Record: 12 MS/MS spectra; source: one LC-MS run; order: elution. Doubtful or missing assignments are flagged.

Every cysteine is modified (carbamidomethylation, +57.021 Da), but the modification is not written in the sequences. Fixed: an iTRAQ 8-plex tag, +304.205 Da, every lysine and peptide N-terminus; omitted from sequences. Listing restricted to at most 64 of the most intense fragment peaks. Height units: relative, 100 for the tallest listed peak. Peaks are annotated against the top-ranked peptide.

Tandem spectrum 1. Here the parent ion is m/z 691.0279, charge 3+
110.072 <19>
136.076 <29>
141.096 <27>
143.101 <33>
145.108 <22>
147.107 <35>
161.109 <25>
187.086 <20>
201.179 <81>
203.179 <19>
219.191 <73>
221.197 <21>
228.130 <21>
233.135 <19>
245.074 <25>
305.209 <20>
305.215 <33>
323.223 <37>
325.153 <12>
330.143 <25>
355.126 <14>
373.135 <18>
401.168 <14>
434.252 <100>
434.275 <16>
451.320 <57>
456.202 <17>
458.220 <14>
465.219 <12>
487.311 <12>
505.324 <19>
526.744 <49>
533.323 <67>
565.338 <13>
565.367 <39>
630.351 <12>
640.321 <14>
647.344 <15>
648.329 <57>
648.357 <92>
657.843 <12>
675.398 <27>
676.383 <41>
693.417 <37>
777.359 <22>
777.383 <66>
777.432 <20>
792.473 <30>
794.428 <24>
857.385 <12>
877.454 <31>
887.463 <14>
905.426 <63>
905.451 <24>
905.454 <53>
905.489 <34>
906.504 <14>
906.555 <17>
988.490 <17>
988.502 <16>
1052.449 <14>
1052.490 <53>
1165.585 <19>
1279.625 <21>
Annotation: y(1) +K = 451.320, y(2) +N = 565.367, y(3) +Q = 693.417, y(4) +V = 792.473, b(1) +E = 434.252, b(2) +V = 533.323, b(3) +D = 648.357, b(4) +E = 777.383, b(5) +Q = 905.451, b(6) +M(+15.99) = 1052.490, b(7) +I = 1165.585, b(8) +N = 1279.625, y(3)-NH3 = 676.383, b(3)-H2O = 630.351, b(6)-CH4SO = 988.490, a(2) = 505.324, a(5) = 877.454, internal DEQ-H2O = 355.126, internal DEQ = 373.135, cleaved tag = 305.215
Peptide: EVDEQM(+15.99)INVQNK - 50%; alternatively EVDEQM(+15.99)LNVQNK - 50%

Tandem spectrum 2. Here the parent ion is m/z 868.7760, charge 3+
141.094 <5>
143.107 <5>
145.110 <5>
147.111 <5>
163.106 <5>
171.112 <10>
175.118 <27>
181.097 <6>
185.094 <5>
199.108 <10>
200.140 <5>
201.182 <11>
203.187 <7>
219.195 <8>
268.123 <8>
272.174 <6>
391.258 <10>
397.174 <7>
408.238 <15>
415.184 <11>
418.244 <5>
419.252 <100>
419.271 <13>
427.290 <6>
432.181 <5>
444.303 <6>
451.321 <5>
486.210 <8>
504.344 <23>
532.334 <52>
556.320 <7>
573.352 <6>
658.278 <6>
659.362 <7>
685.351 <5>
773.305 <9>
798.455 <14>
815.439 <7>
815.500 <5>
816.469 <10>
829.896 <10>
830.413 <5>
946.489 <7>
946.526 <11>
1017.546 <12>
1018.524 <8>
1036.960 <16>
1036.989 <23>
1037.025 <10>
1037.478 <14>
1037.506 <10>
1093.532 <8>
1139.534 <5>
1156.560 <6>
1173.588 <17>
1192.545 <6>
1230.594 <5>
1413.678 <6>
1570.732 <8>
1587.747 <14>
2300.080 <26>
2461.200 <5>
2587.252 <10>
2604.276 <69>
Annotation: y(1) +R = 175.118, y(3) +LR = 444.303, y(4) +E = 573.352, y(6) 2+ +LE = 408.238, y(9) +NED = 1173.588, y(13) = 1587.747, y(14) 2+ +A = 829.896, y(18) 2+ = 1036.989, y(19) 2+ +I = 1093.532, b(1) +N = 419.252, b(2) +I = 532.334, b(6) = 946.526, b(7) +A = 1017.546, y(4)-NH3 = 556.320, y(5)-NH3 = 685.351, y(6)-NH3 = 798.455, y(9)-NH3 = 1156.560, y(13)-NH3 = 1570.732, a(1) = 391.258, a(2) = 504.344, internal PT-CO = 171.112, internal PT-H2O = 181.097, internal PT = 199.108, internal PTSE = 415.184
Peptide: NIPTSEAPTTDNEDLEELRR - 90%
Modifications: only the fixed ones; Formula: C101[13C]7H178N31[15N]O42; Share of listed intensity explained: 53%; Backbone bonds with an ion: 9 of 19; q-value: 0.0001

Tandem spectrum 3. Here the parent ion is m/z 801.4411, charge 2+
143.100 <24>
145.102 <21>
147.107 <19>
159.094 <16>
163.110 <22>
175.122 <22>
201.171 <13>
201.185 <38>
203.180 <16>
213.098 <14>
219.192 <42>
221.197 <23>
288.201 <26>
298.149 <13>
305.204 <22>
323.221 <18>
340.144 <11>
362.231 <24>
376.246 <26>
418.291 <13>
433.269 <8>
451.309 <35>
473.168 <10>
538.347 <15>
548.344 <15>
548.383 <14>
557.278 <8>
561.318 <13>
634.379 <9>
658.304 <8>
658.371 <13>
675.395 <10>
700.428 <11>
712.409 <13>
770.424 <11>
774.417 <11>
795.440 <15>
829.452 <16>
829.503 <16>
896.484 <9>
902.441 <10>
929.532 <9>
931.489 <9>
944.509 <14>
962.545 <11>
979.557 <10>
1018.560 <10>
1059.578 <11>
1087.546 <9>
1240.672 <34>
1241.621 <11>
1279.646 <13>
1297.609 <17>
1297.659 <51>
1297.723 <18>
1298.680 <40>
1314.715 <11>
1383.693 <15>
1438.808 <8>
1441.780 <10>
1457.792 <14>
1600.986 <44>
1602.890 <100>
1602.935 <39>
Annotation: y(2) +LR = 288.201, y(6) = 700.428, y(8) +DE = 944.509, y(11) +PAQ = 1240.672, b(1) +G = 362.231, b(4) +PAQ = 658.371, b(6) +DE = 902.441, b(10)-NH3 = 1297.659
Peptide: GPAQDEVIAELR - 90%
Modifications: only the fixed ones; Formula: C62[13C]7H116N19[15N]O23; Share of listed intensity explained: 15%; Backbone bonds with an ion: 4 of 11; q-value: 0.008

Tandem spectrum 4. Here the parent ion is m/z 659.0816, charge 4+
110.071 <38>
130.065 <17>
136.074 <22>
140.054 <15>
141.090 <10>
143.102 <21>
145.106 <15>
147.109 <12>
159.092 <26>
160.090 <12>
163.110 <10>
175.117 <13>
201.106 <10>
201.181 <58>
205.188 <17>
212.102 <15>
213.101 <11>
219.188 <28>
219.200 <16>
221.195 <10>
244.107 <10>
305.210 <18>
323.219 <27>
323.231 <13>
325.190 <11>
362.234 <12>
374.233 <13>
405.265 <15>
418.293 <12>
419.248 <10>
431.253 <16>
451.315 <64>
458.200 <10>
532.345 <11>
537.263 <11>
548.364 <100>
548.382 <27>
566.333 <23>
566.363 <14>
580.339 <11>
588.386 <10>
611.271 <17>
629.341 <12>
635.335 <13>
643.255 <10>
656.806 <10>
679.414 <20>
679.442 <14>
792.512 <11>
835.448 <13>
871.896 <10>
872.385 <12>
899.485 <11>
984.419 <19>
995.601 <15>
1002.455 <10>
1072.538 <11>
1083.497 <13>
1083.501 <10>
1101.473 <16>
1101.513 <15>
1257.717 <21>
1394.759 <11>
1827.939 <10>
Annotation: y(1) +K = 451.315, y(3) +LD = 679.442, y(4) +L = 792.512, b(1) +G = 362.234, b(7) = 1002.455, b(8) +V = 1101.513, b(10) 2+ +PN = 656.806, b(14) 2+ = 871.896, b(7)-H2O = 984.419, b(8)-H2O = 1083.501, H immonium = 110.071
Peptide: GDGEHDSVPNLSDDVLLDK - 90%
Modifications: only the fixed ones; Formula: C98[13C]14H181N29[15N]2O41; Share of listed intensity explained: 19%; Backbone bonds with an ion: 8 of 18; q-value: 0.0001

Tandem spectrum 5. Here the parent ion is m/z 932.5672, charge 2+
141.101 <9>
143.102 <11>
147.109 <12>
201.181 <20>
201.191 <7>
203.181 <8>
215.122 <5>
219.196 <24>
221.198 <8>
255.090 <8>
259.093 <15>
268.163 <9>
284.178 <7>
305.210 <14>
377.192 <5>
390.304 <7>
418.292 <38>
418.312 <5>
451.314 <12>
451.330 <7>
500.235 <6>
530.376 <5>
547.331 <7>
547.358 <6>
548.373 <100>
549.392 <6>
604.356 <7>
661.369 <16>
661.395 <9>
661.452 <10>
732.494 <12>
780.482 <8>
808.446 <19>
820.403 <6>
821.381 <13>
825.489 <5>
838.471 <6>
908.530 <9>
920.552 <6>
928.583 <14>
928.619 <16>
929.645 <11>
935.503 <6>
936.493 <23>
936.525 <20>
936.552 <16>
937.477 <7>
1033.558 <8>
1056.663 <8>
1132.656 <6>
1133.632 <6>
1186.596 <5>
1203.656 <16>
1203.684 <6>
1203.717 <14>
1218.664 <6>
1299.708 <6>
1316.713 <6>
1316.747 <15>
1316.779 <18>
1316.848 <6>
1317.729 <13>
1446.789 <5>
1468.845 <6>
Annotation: y(1) +K = 451.314, y(2) +P = 548.373, y(3) +L = 661.452, y(4) +A = 732.494, y(6) +PV = 928.619, y(7) +Q = 1056.663, y(8) +F = 1203.717, b(1) +I = 418.292, b(2) +E = 547.331, b(3) +N = 661.395, b(4) +F = 808.446, b(5) +Q = 936.525, b(6) +P = 1033.558, b(8) +VA = 1203.656, b(9) +L = 1316.747, b(9)-NH3 = 1299.708, a(1) = 390.304, internal PVA = 268.163, cleaved tag = 305.210
Peptide: IENFQPVALPK - 99%
Modifications: only the fixed ones; Formula: C73[13C]14H142N20[15N]2O22; Share of listed intensity explained: 45%; Backbone bonds with an ion: 10 of 10; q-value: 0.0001

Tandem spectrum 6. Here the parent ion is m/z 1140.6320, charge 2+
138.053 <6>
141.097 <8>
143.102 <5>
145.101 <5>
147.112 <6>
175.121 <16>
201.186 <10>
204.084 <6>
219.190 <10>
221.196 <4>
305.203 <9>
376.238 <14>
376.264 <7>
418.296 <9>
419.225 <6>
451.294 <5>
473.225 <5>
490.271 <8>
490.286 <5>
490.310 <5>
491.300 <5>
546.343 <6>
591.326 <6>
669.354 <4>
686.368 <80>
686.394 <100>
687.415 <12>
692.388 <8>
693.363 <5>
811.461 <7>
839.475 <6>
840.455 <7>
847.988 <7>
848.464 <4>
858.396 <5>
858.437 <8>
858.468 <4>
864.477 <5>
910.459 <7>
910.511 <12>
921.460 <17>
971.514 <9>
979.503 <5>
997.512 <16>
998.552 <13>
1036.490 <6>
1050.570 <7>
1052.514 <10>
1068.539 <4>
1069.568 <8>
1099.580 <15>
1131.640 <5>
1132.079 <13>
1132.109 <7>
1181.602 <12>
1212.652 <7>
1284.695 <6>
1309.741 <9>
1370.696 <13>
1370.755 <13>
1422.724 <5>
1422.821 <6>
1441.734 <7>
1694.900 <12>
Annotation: y(1) +R = 175.121, y(4) +SID = 490.271, y(6) +PV = 686.394, y(8) +GD = 858.437, y(9) +I = 971.514, y(10) +Q = 1099.580, y(11) +I = 1212.652, y(13) +SA = 1370.755, b(2) +AN = 490.286, b(4) +TT = 692.388, b(5) +F = 839.475, b(6) +A = 910.511, b(7) +S = 997.512, b(11) = 1422.821, y(6)-NH3 = 669.354, b(7)-H2O = 979.503, b(8)-H2O = 1050.570, a(5) = 811.461, precursor-NH3 2+ = 1132.109
Peptide: ANTTFASAIQIGDPVSIDR - 99%
Modifications: only the fixed ones; Formula: C92[13C]7H162N27[15N]O33; Share of listed intensity explained: 38%; Backbone bonds with an ion: 12 of 18; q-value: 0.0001

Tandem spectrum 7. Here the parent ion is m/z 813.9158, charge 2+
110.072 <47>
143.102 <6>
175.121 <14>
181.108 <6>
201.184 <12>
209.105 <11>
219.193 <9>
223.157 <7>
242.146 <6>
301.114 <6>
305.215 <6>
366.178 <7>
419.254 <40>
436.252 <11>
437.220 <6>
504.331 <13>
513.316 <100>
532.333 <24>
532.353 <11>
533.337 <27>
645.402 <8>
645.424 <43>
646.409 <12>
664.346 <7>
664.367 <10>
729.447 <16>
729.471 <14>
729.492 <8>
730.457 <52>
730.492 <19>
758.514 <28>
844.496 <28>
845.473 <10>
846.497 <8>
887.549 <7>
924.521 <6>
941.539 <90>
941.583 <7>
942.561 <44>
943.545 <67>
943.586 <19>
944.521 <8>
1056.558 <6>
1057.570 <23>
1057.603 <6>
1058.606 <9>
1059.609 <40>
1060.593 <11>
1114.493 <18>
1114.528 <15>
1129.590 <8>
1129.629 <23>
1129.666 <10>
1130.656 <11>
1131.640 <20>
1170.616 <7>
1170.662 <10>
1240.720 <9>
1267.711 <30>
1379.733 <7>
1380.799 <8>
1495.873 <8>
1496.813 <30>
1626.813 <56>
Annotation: y(1) +R = 175.121, y(4) +PQI = 513.316, b(1) +M = 436.252, b(3) +LD = 664.367, b(7) = 1114.528, cleaved tag = 305.215
Peptide: MLDMGFDPQIR - 90%
Modifications: only the fixed ones; Formula: C64[13C]7H115N18[15N]O20S2; Share of listed intensity explained: 13%; Backbone bonds with an ion: 4 of 10; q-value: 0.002

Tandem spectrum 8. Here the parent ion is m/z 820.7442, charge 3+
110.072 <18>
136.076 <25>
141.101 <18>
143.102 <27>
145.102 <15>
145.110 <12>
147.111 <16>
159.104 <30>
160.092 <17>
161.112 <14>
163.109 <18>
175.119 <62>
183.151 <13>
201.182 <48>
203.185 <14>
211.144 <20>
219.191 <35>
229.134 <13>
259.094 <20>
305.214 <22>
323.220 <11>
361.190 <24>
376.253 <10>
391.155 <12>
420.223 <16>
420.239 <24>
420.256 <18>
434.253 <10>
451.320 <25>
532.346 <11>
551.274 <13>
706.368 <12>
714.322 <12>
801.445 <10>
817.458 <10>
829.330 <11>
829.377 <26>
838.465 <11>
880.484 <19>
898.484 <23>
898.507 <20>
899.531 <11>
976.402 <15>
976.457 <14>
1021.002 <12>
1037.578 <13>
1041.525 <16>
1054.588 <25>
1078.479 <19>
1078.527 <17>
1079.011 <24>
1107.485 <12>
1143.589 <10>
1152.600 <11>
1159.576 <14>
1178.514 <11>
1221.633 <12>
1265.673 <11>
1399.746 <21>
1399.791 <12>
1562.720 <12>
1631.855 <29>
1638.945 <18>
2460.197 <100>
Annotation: y(1) +R = 175.119, y(7) = 801.445, y(8) +P = 898.507, y(9) +R = 1054.588, y(14) = 1631.855, y(17) 2+ +MYD = 1021.002, b(1) +D = 420.239, b(2) +M = 551.274, b(4) +YD = 829.377, b(5) +F = 976.457, b(6) +M = 1107.485, b(7) +A = 1178.514, b(10) +LDR = 1562.720, y(8)-H2O = 880.484, y(9)-NH3 = 1037.578, y(10)-NH3 = 1152.600, y(11)-NH3 = 1265.673, Y immonium = 136.076, cleaved tag = 305.214
Peptide: DMYDFMALDRPSTPLIDR - 99%
Modifications: only the fixed ones; Formula: C101[13C]7H170N27[15N]O33S2; Share of listed intensity explained: 30%; Backbone bonds with an ion: 10 of 17; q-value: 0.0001

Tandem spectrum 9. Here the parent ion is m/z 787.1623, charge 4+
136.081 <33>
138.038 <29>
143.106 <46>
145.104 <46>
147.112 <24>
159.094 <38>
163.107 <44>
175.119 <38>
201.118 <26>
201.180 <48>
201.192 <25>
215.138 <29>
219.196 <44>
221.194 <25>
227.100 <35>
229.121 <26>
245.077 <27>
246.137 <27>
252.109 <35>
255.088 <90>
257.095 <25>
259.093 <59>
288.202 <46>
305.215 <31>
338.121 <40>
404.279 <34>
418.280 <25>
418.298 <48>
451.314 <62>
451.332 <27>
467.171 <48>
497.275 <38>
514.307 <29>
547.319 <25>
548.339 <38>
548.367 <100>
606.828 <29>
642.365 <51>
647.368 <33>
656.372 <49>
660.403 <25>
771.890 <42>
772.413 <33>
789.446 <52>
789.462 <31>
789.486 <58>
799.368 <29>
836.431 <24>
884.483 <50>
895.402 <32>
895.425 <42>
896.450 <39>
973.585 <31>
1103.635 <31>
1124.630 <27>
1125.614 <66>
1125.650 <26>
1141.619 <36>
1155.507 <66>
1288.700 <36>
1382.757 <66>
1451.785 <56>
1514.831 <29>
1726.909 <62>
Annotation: y(1) +R = 175.119, y(2) +I = 288.202, y(4) +PE = 514.307, y(5) +Q = 642.365, y(7) +EL = 884.483, y(10) +GSL = 1141.619, y(11) +F = 1288.700, b(5) = 1125.650, b(6) 2+ +S = 606.828, b(7) 2+ +V = 656.372, b(8) +A = 1382.757, b(11) +CLA = 1726.909, y(4)-NH3 = 497.275, b(7)-H2O 2+ = 647.368, cleaved tag = 305.215
Peptide: KGDTDSVACLAMFGSLELQPEIR - 99%
Modifications: only the fixed ones; Formula: C122[13C]14H225N35[15N]2O43S2; Share of listed intensity explained: 24%; Backbone bonds with an ion: 12 of 22; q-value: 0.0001

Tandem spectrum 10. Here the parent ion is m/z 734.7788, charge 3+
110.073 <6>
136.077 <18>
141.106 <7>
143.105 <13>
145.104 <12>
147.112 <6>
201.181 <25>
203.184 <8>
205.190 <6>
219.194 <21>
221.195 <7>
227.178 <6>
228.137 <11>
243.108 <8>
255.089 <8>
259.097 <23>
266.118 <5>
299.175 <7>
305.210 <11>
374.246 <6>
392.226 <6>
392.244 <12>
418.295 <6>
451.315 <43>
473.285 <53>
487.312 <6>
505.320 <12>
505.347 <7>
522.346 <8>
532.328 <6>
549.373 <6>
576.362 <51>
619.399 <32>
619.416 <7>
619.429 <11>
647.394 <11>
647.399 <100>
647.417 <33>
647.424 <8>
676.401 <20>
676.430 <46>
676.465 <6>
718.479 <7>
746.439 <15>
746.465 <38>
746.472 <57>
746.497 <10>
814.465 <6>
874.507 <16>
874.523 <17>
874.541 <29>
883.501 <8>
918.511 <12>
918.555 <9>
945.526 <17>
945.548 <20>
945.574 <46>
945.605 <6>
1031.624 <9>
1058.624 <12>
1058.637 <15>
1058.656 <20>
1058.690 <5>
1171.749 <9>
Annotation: y(1) +K = 451.315, y(2) +A = 522.346, y(3) +P = 619.416, y(4) +G = 676.430, y(7) +LNQ = 1031.624, b(1) +S = 392.244, b(2) +L = 505.320, b(3) +A = 576.362, b(4) +A = 647.399, b(5) +V = 746.472, b(6) +Q = 874.523, b(7) +A = 945.574, b(8) +L = 1058.656, b(9) +L = 1171.749, b(2)-H2O = 487.312, a(5) = 718.479, internal NQ = 243.108
Peptide: SLAAVQALLLNQGPAK - 99%
Modifications: only the fixed ones; Formula: C85[13C]14H172N26[15N]2O27; Share of listed intensity explained: 42%; Backbone bonds with an ion: 13 of 15; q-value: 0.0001

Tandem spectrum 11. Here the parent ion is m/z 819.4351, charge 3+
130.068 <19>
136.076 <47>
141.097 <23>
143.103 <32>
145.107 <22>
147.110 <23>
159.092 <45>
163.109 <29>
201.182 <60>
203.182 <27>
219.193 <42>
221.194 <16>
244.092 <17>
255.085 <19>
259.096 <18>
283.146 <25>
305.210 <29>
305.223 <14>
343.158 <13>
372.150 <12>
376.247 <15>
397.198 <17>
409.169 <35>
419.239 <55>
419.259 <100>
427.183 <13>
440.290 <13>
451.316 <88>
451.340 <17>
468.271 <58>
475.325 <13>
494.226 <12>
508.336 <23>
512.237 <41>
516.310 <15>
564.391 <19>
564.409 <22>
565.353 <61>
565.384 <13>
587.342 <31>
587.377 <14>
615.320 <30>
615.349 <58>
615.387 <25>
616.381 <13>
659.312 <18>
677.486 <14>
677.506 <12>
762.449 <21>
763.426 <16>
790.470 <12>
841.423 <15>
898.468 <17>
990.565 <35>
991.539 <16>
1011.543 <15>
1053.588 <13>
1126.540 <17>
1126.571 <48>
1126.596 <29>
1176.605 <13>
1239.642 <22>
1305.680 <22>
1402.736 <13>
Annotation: y(1) +K = 451.316, y(2) +G = 508.336, y(3) +G = 565.353, b(1) +Y = 468.271, b(2) +F = 615.349, b(5) +PEG = 898.468, b(6) +I = 1011.543, b(7) +D = 1126.571, b(8) +I = 1239.642, b(9) +Y = 1402.736, a(2) = 587.342, internal ENV = 343.158, internal PEGID = 512.237, Y immonium = 136.076, cleaved tag = 305.210
Peptide: YFPEGIDIYFENVGGK - 99%
Modifications: only the fixed ones; Formula: C102[13C]14H170N24[15N]2O32; Share of listed intensity explained: 33%; Backbone bonds with an ion: 10 of 15; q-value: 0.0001

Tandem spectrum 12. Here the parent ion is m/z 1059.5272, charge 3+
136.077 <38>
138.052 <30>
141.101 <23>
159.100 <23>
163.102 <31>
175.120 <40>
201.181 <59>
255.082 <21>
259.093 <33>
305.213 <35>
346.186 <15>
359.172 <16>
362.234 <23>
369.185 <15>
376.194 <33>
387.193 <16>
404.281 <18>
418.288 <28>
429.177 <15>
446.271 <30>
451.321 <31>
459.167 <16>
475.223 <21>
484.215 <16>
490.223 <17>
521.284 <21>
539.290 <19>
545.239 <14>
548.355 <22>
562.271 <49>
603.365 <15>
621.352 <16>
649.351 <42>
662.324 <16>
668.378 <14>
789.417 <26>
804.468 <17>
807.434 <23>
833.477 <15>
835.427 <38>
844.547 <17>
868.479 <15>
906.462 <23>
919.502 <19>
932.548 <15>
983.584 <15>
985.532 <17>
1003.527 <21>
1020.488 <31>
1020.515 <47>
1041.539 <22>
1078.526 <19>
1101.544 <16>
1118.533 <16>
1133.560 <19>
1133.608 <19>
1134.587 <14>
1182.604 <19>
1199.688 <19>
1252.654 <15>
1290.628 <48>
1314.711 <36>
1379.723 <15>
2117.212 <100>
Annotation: y(1) +R = 175.120, y(3) +SN = 376.194, y(4) +W = 562.271, y(8) = 1003.527, y(11) +GDD = 1290.628, b(2) +SE = 521.284, b(3) +Q = 649.351, b(4) +W = 835.427, b(5) +A = 906.462, b(7) +GG = 1020.515, b(8) +L = 1133.608, b(10) +FV = 1379.723, y(3)-NH3 = 359.172, y(4)-NH3 = 545.239, y(8)-H2O = 985.532, y(9)-NH3 = 1101.544, a(3) = 621.352, a(4) = 807.434, Y immonium = 136.077, cleaved tag = 305.213
Peptide: SEQWAGGLFVYQSEGDDTLQVWSNR - 99%
Modifications: only the fixed ones; Formula: C134[13C]7H206N37[15N]O46; Share of listed intensity explained: 36%; Backbone bonds with an ion: 12 of 24; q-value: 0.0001

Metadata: The sample was taken from Arachis hypogaea. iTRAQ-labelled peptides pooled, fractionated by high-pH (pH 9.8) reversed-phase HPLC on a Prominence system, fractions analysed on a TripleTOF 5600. Sample details: run type: fraction series; material: shell; extract: high-pH reversed-phase peptide fraction; itraq channels: mixed treatment conditions. Digestion enzyme: trypsin. The instrument was TripleTOF 5600.